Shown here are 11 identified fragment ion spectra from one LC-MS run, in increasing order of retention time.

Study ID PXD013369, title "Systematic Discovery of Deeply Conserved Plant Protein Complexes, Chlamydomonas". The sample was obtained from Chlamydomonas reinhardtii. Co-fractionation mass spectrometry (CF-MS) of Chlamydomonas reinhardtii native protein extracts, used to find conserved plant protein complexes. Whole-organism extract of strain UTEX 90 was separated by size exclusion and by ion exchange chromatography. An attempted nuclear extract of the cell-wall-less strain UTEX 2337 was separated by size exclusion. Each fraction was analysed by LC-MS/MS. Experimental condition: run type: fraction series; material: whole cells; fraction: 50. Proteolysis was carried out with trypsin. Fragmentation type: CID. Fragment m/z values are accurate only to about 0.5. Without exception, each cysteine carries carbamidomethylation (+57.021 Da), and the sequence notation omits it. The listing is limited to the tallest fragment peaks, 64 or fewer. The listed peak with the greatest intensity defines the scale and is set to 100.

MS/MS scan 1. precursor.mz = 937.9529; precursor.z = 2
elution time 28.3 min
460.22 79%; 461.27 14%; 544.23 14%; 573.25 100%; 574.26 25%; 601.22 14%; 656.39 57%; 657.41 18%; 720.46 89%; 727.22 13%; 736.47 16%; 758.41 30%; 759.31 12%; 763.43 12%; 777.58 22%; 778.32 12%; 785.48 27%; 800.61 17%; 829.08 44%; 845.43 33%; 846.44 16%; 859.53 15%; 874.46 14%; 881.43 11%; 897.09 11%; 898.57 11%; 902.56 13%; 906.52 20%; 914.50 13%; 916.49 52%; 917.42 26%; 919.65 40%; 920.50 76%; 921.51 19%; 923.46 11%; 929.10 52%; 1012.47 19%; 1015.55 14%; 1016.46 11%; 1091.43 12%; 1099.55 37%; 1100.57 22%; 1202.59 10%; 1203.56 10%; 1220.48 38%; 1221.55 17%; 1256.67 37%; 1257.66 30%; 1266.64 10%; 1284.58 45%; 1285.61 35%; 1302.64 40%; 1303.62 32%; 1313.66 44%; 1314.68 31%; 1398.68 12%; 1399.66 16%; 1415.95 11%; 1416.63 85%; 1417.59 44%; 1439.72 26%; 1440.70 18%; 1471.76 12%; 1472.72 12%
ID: AFGGAGTGPGSVASGGAPGSGGAK (secure, 99%)
Calculated monoisotopic mass: 1873.8919 Da
Ion assignments:
y7 573.25
y12 916.49
precursor-H2O^2+ 929.10
b17-H2O 1284.58
y22^2+ 829.08
y17 1313.66
b17 1302.64
y16 1256.67
b14-H2O 1099.55
b17-H2O M+1 1285.61
y11 845.43
b17 M+1 1303.62
y17 M+1 1314.68
y10 758.41
y16 M+1 1257.66
y12 M+1 917.42
y7 M+1 574.26
b14-H2O M+1 1100.57
b13-H2O 1012.47
y21^2+ 800.61
y11 M+1 846.44
b18 1399.66
y19^2+ 736.47
b8-H2O 601.22
b6 461.27
y13 1015.55
b7-H2O 544.23
y23^2+ 902.56
y19 M+1 1472.72
y19 1471.76
y10 M+1 759.31
y13 M+1 1016.46

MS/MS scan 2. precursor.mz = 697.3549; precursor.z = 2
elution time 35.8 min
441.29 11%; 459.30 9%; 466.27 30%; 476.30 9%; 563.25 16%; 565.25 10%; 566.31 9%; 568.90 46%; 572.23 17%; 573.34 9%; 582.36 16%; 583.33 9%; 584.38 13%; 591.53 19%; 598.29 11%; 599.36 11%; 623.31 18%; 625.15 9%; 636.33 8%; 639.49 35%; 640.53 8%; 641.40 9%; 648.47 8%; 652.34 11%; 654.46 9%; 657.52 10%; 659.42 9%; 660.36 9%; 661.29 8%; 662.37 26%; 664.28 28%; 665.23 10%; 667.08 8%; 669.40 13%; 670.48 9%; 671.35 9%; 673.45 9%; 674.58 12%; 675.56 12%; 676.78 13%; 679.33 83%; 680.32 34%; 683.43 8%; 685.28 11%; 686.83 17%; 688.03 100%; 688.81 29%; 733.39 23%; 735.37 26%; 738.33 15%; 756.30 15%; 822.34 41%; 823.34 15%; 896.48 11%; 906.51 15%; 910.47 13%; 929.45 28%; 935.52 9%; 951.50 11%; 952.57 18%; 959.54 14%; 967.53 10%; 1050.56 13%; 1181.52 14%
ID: VLMDLSATSNTGGK (secure, 99%)
Calculated monoisotopic mass: 1392.6919 Da
Ion assignments:
precursor-H2O^2+ 688.03
y9 822.34
y7 664.28
y8 735.37
b5 572.23
y6 563.25
y9 M+1 823.34
y12 1181.52
y11 1050.56
y7 M+1 665.23
b6-H2O 641.40
y5 476.30
b6 659.42
y10 935.52

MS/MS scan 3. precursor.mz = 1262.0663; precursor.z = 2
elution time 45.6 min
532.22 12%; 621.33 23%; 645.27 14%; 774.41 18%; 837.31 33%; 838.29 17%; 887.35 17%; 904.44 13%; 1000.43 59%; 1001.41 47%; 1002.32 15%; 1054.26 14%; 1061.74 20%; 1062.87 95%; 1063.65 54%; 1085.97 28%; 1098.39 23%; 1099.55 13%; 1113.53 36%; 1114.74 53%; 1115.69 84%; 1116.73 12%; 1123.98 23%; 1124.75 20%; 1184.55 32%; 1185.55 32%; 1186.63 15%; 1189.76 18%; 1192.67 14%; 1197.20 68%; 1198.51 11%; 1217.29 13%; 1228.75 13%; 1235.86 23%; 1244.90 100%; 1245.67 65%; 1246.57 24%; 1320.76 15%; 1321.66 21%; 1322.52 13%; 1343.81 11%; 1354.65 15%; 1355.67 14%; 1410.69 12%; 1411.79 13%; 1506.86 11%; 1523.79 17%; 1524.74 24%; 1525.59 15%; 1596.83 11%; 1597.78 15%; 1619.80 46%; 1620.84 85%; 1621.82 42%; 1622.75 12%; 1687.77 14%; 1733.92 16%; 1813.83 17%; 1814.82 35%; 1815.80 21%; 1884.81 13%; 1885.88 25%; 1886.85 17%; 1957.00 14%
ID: VNDAPAAAGCGNAVAALYTDNTCAR (probable, 90%)
Calculated monoisotopic mass: 2522.1278 Da
Ion assignments:
y21^2+ 1062.87
y8 1000.43
y8 M+1 1001.41
y9 1113.53
y7 837.31
y10 1184.55
b20-NH3 1885.88
b12 1098.39
y5 or b7-H2O 621.33
b15-H2O 1321.66
b17 1523.79
y7 M+1 838.29
b20-NH3 M+1 1886.85
y17 1813.83
y12 1354.65
y12 M+1 1355.67
b16 M+1 1411.79
b15-H2O M+1 1322.52
y18 1884.81
b12 M+1 1099.55
b16 1410.69
y15 1596.83

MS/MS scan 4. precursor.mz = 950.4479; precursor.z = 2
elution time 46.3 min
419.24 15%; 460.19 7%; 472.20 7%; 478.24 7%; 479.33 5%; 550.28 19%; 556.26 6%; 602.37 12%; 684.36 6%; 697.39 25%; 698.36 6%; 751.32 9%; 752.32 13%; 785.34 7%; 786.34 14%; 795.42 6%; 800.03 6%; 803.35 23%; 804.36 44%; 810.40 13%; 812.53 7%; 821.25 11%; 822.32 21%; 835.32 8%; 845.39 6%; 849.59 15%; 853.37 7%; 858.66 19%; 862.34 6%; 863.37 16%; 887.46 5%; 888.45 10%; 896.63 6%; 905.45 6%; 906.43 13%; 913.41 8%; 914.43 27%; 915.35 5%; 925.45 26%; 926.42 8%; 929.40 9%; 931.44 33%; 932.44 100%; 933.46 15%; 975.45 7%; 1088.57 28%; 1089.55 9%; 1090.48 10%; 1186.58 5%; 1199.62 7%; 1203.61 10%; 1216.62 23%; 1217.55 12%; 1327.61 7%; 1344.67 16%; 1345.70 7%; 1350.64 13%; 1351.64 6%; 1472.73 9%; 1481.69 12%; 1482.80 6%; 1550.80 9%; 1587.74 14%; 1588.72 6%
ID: LAQDQQQYDLFMSQGK (secure, 99%)
Calculated monoisotopic mass: 1898.8833 Da
Ion assignments:
y9 1088.57
y8 925.45
y6 697.39
y10 1216.62
y14^2+ 858.66
y5 550.28
y11 1344.67
y4 419.24
y14-H2O^2+ 849.59
y13 1587.74
y7 810.40
b11 1350.64
y10 M+1 1217.55
b12 1481.69
b10 1203.61
b9 1090.48
y9 M+1 1089.55
y12 1472.73
b13-H2O 1550.80
y8 M+1 926.42
y10-NH3 1199.62
y11-NH3 1327.61
y11 M+1 1345.70
b7 812.53
b8 975.45
y6 M+1 698.36
b12 M+1 1482.80
b11 M+1 1351.64
b7-NH3 795.42
y13 M+1 1588.72
b6 684.36
b5 556.26
b10-NH3 1186.58

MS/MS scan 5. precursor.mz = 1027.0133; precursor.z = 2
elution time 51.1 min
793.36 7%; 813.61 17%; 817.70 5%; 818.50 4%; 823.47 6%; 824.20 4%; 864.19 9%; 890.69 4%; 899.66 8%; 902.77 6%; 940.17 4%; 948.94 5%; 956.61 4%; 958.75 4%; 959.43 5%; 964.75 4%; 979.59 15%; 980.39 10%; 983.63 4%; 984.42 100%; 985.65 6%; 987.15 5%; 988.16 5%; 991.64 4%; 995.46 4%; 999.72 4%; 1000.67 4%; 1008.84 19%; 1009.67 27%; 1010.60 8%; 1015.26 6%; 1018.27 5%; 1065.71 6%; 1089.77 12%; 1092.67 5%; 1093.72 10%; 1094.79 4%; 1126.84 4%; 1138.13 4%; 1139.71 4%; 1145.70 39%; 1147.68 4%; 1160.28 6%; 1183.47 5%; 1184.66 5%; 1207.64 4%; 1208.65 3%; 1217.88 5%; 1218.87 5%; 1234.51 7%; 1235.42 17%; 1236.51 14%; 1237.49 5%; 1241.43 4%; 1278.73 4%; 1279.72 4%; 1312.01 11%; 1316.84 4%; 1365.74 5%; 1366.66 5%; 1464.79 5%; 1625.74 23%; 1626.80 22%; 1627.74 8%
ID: GVVATPYSADLWGHYAAFK (probable, 90%)
Calculated monoisotopic mass: 2052.0105 Da
Ion assignments:
y14 1625.74
y14 M+1 1626.80
y14^2+ 813.61
y8 979.59
y15^2+ 864.19
y16^2+ 899.66
y7 793.36
y9 1092.67
y12 1365.74
y10 1207.64
y11 1278.73
y11 M+1 1279.72
y10 M+1 1208.65

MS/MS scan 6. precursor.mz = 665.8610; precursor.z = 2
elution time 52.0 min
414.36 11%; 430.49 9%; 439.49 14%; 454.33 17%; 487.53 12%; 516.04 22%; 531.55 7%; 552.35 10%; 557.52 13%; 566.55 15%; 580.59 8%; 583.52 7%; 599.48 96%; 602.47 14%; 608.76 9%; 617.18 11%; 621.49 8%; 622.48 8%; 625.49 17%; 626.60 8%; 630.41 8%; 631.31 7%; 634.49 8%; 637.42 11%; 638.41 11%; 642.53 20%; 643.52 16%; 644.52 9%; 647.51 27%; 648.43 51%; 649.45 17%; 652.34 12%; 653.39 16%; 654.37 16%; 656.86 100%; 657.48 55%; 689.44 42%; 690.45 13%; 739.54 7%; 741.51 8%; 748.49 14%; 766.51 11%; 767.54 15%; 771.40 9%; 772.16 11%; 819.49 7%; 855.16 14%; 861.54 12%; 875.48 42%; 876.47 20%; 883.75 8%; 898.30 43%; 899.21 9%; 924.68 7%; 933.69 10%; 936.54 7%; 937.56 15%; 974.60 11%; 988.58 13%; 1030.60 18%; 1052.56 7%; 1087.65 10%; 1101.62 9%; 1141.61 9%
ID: QTLLWSATWPK (secure, 99%)
Calculated monoisotopic mass: 1329.7081 Da
Ion assignments:
precursor-H2O^2+ 656.86
y7 875.48
y6 689.44
y7 M+1 876.47
b5 642.53
b5-NH3 625.49
y5 602.47
y8 988.58
y6 M+1 690.45
b9 1087.65
y9 1101.62
y3 430.49
b5-NH3 M+1 626.60
y4 531.55

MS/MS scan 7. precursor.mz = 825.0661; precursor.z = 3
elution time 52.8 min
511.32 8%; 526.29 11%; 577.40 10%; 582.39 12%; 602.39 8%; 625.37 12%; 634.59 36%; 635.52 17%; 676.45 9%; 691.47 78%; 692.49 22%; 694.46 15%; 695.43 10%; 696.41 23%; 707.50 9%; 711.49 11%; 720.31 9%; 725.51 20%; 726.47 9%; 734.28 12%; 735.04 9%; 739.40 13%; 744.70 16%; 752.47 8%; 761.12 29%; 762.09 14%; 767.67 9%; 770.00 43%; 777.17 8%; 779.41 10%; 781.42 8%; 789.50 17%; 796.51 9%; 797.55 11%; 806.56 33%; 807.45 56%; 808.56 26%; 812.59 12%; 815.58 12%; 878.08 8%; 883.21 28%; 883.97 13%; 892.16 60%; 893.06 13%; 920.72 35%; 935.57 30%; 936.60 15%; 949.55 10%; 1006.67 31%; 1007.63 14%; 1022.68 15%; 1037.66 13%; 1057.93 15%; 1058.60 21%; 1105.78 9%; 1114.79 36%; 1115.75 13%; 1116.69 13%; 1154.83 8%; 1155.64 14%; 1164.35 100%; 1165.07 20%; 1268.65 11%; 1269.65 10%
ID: GGQASGSKDEWNSYAIMGGFALVK (probable, 90%)
Calculated monoisotopic mass: 2472.1744 Da
Ion assignments:
b23^2+ 1164.35
y7 691.47
b17^2+ 892.16
b15^2+ 770.00
y6 634.59
b22^2+ 1114.79
b18^2+ 920.72
y23^3+ 806.56
y10 1006.67
y9 935.57
y7 M+1 692.49
y6 M+1 635.52
y9 M+1 936.60
b20^2+ 1022.68
b21^2+ 1057.93
y10 M+1 1007.63
b14^2+ 734.28
y5 577.40

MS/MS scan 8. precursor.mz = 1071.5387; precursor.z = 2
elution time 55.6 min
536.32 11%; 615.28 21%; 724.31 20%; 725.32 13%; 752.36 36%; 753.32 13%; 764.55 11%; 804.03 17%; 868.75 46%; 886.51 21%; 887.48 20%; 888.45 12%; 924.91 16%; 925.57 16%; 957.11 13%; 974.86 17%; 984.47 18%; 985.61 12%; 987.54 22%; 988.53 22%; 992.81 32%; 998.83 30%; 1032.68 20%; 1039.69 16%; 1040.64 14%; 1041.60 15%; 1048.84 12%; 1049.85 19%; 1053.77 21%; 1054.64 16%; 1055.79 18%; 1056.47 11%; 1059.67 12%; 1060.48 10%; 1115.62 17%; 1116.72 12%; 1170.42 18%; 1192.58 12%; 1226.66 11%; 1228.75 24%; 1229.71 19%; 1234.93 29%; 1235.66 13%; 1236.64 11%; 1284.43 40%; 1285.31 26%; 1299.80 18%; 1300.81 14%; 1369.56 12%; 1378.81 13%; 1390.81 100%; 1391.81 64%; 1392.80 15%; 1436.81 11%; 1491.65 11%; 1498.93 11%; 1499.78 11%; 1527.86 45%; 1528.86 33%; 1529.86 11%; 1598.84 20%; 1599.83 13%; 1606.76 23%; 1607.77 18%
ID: FCVHAHPTLSEVLDELFK (secure, 99%)
Calculated monoisotopic mass: 2141.0616 Da
Ion assignments:
y12 1390.81
y12 M+1 1391.81
y15^2+ or b15^2+ 868.75
y13 1527.86
b6 752.36
y13 M+1 1528.86
b17^2+ 998.83
b14 1606.76
b5 615.28
a6 724.31
y14 1598.84
b14 M+1 1607.77
b14^2+ 804.03
y14 M+1 1599.83
b12 1378.81
b6 M+1 753.32
y10 1192.58
y6 or y13^2+ 764.55
y4 536.32
b13 1491.65

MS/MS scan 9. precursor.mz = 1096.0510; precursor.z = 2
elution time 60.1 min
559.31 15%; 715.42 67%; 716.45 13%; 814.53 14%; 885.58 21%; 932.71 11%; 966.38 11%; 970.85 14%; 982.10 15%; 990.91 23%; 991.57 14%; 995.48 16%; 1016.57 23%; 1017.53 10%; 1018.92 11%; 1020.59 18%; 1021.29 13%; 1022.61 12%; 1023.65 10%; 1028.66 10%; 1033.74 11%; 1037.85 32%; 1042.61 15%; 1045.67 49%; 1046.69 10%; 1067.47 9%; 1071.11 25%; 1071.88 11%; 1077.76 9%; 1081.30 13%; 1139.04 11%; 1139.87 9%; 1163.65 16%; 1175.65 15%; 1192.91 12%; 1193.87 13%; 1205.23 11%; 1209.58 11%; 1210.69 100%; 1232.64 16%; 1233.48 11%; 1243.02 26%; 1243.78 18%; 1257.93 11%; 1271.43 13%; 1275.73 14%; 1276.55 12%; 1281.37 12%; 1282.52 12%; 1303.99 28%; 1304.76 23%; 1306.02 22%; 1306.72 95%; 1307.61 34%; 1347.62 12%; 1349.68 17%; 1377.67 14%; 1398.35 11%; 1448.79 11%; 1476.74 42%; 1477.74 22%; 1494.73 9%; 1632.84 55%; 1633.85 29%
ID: AQVTDEVVDAFMAVRPMNVV (probable, 90%)
Calculated monoisotopic mass: 2190.0813 Da
Ion assignments:
b12 1306.72
y6 715.42
b15 1632.84
b14 1476.74
b12 M+1 1307.61
b19^2+ 1037.85
b15 M+1 1633.85
y9 1016.57
b14 M+1 1477.74
y8 885.58
y12 1349.68
y10 1163.65
b11 1175.65
y5 559.31
y7 814.53
b13 1377.67
y6 M+1 716.45
y13 1448.79
b10 or b19-H2O^2+ 1028.66
y9 M+1 1017.53

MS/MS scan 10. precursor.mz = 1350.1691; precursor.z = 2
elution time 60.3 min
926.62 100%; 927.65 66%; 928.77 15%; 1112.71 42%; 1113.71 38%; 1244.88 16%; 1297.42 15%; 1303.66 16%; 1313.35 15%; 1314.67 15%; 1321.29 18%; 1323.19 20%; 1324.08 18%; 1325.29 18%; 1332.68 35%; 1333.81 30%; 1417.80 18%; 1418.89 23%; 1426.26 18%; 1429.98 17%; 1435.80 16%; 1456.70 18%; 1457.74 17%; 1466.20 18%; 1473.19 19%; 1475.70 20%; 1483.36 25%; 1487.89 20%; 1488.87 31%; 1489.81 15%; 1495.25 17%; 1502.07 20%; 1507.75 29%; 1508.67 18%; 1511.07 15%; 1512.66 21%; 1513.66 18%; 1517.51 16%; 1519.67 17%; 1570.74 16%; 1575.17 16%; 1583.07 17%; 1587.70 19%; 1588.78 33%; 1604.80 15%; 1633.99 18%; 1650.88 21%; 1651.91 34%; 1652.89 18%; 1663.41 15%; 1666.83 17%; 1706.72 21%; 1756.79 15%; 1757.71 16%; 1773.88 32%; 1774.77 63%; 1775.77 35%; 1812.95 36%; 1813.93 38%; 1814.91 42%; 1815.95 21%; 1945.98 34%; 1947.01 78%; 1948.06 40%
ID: DAVVTTEAVYYEDMWPQLTVLQK (probable, 90%)
Calculated monoisotopic mass: 2698.3200 Da
Ion assignments:
y8 926.62
y8 M+1 927.65
y14 M+1 1814.91
y9 1112.71
y14 1813.93
y9 M+1 1113.71
b15 1773.88
y13 1650.88
y12 1487.89
b14 1587.70
b13 1456.70
b13 M+1 1457.74

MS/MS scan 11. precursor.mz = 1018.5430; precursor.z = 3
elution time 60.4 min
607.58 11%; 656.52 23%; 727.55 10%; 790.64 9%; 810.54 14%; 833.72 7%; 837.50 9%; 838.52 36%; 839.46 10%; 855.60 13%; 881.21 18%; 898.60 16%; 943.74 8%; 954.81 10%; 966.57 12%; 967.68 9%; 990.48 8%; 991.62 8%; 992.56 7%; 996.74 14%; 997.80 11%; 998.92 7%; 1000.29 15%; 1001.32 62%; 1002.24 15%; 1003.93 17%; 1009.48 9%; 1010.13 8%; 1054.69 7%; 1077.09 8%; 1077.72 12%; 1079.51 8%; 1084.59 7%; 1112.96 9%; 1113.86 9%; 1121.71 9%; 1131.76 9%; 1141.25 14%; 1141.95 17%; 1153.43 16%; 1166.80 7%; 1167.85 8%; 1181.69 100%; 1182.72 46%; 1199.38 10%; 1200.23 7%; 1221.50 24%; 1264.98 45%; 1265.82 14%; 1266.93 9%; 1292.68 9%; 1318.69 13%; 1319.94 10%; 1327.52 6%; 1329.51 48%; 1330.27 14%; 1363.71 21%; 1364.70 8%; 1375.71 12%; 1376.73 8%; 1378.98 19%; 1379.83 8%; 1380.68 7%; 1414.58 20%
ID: LLAVESCGAFAQALGQAEATTMLLPIIHK (secure, 99%)
Calculated monoisotopic mass: 3052.6089 Da
Ion assignments:
y25^2+ or b26^2+ 1329.51
y24^2+ 1264.98
y23^2+ 1221.50
y27^2+ 1414.58
y26^2+ 1378.98
y19^2+ 1003.93
y22^2+ 1141.25
b13 1318.69
y5 607.58
y21^2+ 1112.96
y20^2+ 1077.09
b23^2+ 1167.85
y10 1166.80
y7 833.72